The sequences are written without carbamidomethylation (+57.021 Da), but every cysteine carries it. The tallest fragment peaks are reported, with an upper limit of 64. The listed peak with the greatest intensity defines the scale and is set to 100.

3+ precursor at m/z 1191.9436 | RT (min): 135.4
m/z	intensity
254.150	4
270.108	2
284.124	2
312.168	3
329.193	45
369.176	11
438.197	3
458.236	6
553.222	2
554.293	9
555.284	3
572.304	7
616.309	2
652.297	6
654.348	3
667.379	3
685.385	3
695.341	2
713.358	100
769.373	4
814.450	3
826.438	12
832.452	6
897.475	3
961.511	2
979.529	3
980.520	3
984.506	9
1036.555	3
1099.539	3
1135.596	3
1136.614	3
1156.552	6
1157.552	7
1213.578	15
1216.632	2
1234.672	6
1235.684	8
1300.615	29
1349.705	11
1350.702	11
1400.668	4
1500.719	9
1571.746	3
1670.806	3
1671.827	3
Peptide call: LGSGASVLFFGVVDPAAESVVATVSGGDSALPGTEPGR (very high, 99%)
Mods: none; Formula: C157H249N41O54; Monoisotopic mass: 3572.7999 Da; Precursor mass error: +2.5 ppm; Cleavages seen: 22 of 37; Neutral mass: 3572.809 Da; Residues whose order the peaks leave open: L1-V7, P15-V20, T23-V24, G33-T34, P36-R38
Labelled peaks: [(329.193, "y3 +PGR"), (458.236, "y4 +E"), (616.309, "y6 +GT"), (713.358, "y7 +P"), (826.438, "y8 +L"), (897.475, "y9 +A"), (984.506, "y10 +S"), (1099.539, "y11 +D"), (1156.552, "y12 +G"), (1213.578, "y13 +G"), (1300.615, "y14 +S"), (1500.719, "y16 +TV"), (1571.746, "y17 +A"), (1670.806, "y18 +V"), (572.304, "b7"), (685.385, "b8 +L"), (832.452, "b9 +F"), (979.529, "b10 +F"), (1036.555, "b11 +G"), (1135.596, "b12 +V"), (1234.672, "b13 +V"), (1349.705, "b14 +D"), (312.168, "y3-17"), (695.341, "y7-18"), (554.293, "b7-18"), (667.379, "b8-18"), (814.450, "b9-18"), (961.511, "b10-18"), (284.124, "int. DPA"), (369.176, "int. PAAE"), (1157.552, "y12 isotope"), (1235.684, "b13 isotope"), (1350.702, "b14 isotope")]

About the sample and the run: Derived from Microbacterium sp. Sample details: strain: HG3. Protease for the digest: trypsin. Spectra from Q Exactive HF.